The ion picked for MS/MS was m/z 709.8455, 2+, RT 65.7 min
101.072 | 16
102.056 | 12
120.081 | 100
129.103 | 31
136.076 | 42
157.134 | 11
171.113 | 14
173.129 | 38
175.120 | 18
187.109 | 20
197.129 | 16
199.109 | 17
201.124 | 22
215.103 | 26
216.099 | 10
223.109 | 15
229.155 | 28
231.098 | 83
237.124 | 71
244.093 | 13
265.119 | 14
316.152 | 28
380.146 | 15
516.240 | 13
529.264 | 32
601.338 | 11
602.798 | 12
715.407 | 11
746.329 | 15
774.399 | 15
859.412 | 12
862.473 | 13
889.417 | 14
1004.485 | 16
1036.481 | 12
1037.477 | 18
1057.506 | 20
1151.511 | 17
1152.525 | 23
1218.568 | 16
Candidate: VDFPTLGSEKNPD (75%)
Measured neutral mass: 1417.676 Da
Fragment annotation:
101.072 | 16 <?>
102.056 | 12 <Imm-E>
120.081 | 100 <Imm-F>
129.103 | 31 <?>
136.076 | 42 <?>
157.134 | 11 <?>
171.113 | 14 <?>
173.129 | 38 <?>
175.120 | 18 <?>
187.109 | 20 <a2>
197.129 | 16 <?>
199.109 | 17 <?>
201.124 | 22 <?>
215.103 | 26 <b2>
216.099 | 10 <?>
223.109 | 15 <?>
229.155 | 28 <?>
231.098 | 83 <y2>
237.124 | 71 <?>
244.093 | 13 <?>
265.119 | 14 <?>
316.152 | 28 <?>
380.146 | 15 <?>
516.240 | 13 <?>
529.264 | 32 <y10++>
601.338 | 11 <?>
602.798 | 12 <y11++>
715.407 | 11 <?>
746.329 | 15 <y7>
774.399 | 15 <?>
859.412 | 12 <y8>
862.473 | 13 <?>
889.417 | 14 <?>
1004.485 | 16 <?>
1036.481 | 12 <?>
1037.477 | 18 <?>
1057.506 | 20 <y10>
1151.511 | 17 <?>
1152.525 | 23 <?>
1218.568 | 16 <?>

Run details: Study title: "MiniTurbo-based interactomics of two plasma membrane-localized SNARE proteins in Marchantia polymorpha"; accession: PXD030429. Sample species: Marchantia polymorpha. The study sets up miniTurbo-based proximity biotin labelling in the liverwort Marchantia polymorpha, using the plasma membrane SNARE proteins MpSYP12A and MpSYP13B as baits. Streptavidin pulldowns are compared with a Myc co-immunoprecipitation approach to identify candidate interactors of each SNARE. Protease used: trypsin. The measurements used Q Exactive as the mass spectrometer and HCD for fragmentation.